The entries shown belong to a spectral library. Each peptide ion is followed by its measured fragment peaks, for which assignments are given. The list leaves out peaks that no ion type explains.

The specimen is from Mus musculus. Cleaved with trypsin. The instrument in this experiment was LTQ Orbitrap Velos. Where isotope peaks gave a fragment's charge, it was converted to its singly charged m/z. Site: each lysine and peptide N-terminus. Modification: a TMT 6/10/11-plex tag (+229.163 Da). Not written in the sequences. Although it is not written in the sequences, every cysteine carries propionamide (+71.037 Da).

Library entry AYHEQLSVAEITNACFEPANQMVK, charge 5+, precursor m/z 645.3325
102.0550 = 0.07 immonium E
120.0809 = 0.18 immonium F
283.1399 = 0.11 int. PAN
376.2763 = 0.58 y1+
451.1631 = 0.09 int. CFE
475.3452 = 0.88 y2+
508.7921 = 0.22 y7++
521.2731 = 0.07 b7-NH3++
529.7760 = 0.12 b7++
570.3071 = 0.14 b8-H2O++
573.3205 = 0.06 y8++
579.3096 = 0.16 b8++
606.3857 = 0.57 y3+
843.4333 = 0.07 b13++
1016.5806 = 0.19 y7+
1228.6603 = 0.26 b9+
1357.7003 = 1.00 b10+
1470.7874 = 0.25 b11+
1553.8365 = 0.10 b12-H2O+
1571.8267 = 0.13 b12+
1756.9127 = 0.36 b14+
Probability correct: 99%